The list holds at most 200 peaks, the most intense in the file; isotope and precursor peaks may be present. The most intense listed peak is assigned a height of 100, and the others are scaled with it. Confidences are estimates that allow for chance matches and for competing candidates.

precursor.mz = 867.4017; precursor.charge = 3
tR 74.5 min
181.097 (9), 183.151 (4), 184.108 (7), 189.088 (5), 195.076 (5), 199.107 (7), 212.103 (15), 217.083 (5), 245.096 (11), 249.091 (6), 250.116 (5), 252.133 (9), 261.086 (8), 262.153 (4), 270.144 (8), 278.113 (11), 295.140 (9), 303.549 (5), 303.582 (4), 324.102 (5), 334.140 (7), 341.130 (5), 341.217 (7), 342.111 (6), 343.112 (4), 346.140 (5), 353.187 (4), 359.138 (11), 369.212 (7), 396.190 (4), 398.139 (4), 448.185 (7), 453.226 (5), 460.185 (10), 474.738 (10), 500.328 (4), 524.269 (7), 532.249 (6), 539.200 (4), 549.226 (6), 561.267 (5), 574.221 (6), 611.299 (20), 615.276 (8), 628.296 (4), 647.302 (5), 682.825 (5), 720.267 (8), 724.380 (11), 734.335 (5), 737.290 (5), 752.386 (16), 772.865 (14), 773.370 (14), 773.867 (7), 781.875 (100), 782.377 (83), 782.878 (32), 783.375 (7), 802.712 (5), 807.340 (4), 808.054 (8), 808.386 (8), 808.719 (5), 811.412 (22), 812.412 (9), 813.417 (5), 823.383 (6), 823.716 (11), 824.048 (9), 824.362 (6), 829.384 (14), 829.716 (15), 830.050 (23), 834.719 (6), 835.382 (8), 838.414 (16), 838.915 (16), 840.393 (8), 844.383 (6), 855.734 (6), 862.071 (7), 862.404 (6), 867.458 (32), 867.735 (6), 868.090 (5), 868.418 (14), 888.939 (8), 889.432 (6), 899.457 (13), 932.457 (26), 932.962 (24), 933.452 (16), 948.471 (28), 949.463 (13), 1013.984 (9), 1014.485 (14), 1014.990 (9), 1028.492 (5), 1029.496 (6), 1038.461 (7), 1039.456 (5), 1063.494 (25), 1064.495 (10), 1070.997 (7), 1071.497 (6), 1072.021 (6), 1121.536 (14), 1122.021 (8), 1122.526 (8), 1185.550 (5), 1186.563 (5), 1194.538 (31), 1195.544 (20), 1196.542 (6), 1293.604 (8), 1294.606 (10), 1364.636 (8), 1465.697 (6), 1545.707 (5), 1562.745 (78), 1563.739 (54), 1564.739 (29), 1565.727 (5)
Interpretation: NPM[+15.9949]TNYSTIPTAVMDHSISAFMR (confidence 99%)
PTMs: oxidation on M3 | Elemental formula: C111H174N30O36S3 | Monoisotopic mass: 2599.1869 Da | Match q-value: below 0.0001 | Organism: Bos taurus | Precursor neutral mass: 2599.183 Da | Residues the ladder does not order: F21-R23
Labelled peaks: 181.097 = internal-PT-H2O, 184.108 = a2, 189.088 = internal-ST, 195.076 = b2-NH3, 199.107 = internal-PT, 212.103 = b2, 245.096 = internal-PM[+15.9949], 249.091 = internal-M[+15.9949]T, 250.116 = internal-NY-CO, 252.133 = internal-PTA-H2O, 270.144 = internal-PTA, 278.113 = internal-NY, 295.140 = b3-CH4SO, 341.130 = b3-H2O, 342.111 = b3-NH3, 346.140 = internal-PM[+15.9949]T, 359.138 = b3, 369.212 = internal-PTAV, 396.190 = b4-CH4SO, 453.226 = y3, 460.185 = b4, 474.738 = y8^2, 524.269 = y4, 532.249 = y9^2, 574.221 = b5, 611.299 = y5, 615.276 = internal-PTAVMD, 647.302 = y11^2, 682.825 = y12^2, 720.267 = b6-NH3, 724.380 = y6, 737.290 = b6, 772.865 = y14-H2O^2, 773.370 = y14-H2O^2 isotope, 773.867 = y14-H2O^2 2nd isotope, 781.875 = y14^2, 782.377 = y14^2 isotope, 782.878 = y14^2 2nd isotope, 783.375 = y14^2 3rd isotope, 811.412 = y7, 812.412 = y7 isotope, 813.417 = y7 2nd isotope, 829.384 = y22^3, 829.716 = y22^3 isotope, 830.050 = y22^3 2nd isotope, 838.414 = y15^2, 838.915 = y15^2 isotope, 888.939 = y16^2, 889.432 = y16^2 isotope, 932.457 = y17^2, 932.962 = y17^2 isotope, 948.471 = y8, 1013.984 = y18^2, 1014.485 = y18^2 isotope, 1014.990 = y18^2 2nd isotope, 1038.461 = b9, 1039.456 = b9 isotope, 1063.494 = y9, 1064.495 = y9 isotope, 1070.997 = y19^2, 1071.497 = y19^2 isotope, 1121.536 = y20^2, 1194.538 = y10, 1195.544 = y10 isotope, 1196.542 = y10 2nd isotope, 1293.604 = y11, 1294.606 = y11 isotope, 1364.636 = y12, 1465.697 = y13, 1545.707 = y14-NH3, 1562.745 = y14, 1563.739 = y14 isotope, 1564.739 = y14 2nd isotope

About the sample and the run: Source organism: Bos taurus. Digestion of the proteins employed trypsin. These spectra were measured on Q Exactive HF.